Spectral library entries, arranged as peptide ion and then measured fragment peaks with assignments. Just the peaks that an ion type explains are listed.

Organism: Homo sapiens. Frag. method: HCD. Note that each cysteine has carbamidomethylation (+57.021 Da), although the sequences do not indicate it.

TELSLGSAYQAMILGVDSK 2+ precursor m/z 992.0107
(129.102,41) "y1-H2O"
(147.113,17) "y1"
(173.129,11) "internal LS-CO"
(201.123,21) "internal LS"
(203.103,30) "a2"
(231.098,100) "b2"
(234.145,26) "y2"
(344.182,20) "b3"
(349.172,28) "y3"
(413.204,38) "b4-H2O"
(431.214,18) "b4"
(505.262,50) "y5"
(618.346,54) "y6"
(731.430,27) "y7"
(862.472,22) "y8"
(933.510,28) "y9"
(1061.560,15) "y10"
(1224.631,27) "y11"
(1295.670,16) "y12"
(1382.696,15) "y13"
(1439.722,48) "y14"
(1552.811,12) "y15"
(1639.837,11) "y16"
ID confidence: confident

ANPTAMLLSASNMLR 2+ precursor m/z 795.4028
(175.118,54) "y1"
(181.097,24) "internal PT-H2O"
(183.112,10) "internal LS-H2O"
(186.087,10) "b2"
(199.107,15) "internal PT"
(201.123,9) "internal LS"
(212.103,9) "internal NP"
(252.133,30) "internal PTA-H2O"
(270.144,22) "internal PTA"
(401.183,15) "internal PTAM"
(620.316,31) "y5"
(691.350,41) "y6"
(778.384,100) "y7"
(891.468,66) "y8"
(1004.549,45) "y9"
(1135.592,32) "y10"
(1206.634,16) "y11"
ID confidence: fairly confident

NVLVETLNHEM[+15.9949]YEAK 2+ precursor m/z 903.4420
(110.072,11) "H immonium"
(129.102,51) "y1-H2O"
(130.086,32) "y1-NH3"
(136.076,29) "Y immonium"
(147.113,58) "y1"
(186.124,79) "a2"
(214.119,100) "b2"
(215.140,12) "internal TL"
(218.150,24) "y2"
(327.203,99) "b3"
(426.273,23) "b4"
(740.346,12) "y12 2+"
(871.440,67) "precursor-CH4SO 2+"
(894.925,38) "precursor-NH3 2+"
(1150.518,23) "y9"
(1251.575,24) "y10"
(1316.615,11) "y11-CH4SO"
(1479.669,20) "y12"
(1480.662,33) "y12 13C"
ID confidence: confident